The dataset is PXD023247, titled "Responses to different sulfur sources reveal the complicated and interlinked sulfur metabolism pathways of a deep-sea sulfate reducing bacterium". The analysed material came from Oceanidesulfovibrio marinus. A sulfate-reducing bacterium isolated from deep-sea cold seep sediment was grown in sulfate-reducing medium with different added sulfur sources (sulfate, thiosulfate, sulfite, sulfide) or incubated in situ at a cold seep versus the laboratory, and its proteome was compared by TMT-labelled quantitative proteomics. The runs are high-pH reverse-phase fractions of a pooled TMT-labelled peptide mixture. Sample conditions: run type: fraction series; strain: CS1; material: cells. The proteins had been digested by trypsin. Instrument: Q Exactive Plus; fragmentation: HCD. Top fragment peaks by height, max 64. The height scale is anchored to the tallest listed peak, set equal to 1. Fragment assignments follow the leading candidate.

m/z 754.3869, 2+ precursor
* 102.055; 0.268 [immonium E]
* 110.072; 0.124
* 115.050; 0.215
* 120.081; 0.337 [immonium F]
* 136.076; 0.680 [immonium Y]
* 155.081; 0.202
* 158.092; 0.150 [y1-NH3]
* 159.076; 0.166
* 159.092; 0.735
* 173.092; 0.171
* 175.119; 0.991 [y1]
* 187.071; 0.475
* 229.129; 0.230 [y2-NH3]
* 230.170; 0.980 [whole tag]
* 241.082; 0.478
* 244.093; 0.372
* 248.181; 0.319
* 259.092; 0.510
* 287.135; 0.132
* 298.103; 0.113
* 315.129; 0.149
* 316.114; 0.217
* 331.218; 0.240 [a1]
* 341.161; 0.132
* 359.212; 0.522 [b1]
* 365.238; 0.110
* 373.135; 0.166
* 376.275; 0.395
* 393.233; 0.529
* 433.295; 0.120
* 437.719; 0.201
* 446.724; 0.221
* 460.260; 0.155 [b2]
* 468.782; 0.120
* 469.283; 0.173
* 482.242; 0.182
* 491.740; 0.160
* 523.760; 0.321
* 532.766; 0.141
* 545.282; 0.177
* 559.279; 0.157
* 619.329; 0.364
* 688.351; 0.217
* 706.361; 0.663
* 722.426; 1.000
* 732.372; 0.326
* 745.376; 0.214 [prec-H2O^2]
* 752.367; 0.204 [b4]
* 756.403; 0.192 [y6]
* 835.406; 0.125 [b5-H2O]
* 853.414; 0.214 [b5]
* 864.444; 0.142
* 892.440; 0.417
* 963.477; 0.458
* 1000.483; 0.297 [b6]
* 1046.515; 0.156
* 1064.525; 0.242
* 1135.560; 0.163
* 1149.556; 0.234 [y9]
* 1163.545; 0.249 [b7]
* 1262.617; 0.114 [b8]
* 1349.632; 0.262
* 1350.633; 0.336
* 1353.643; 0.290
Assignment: [TMT6plex]-ETYETFYVAR
Estimated confidence: 0.99
Modifications: a TMT 6/10/11-plex tag on the N-terminus; Molecular formula: C67[13C]4H103N14[15N]O21; Precursor error: +2.3 ppm; Share of listed intensity explained: 33%; Order not fixed by the main ion series: Y3-E4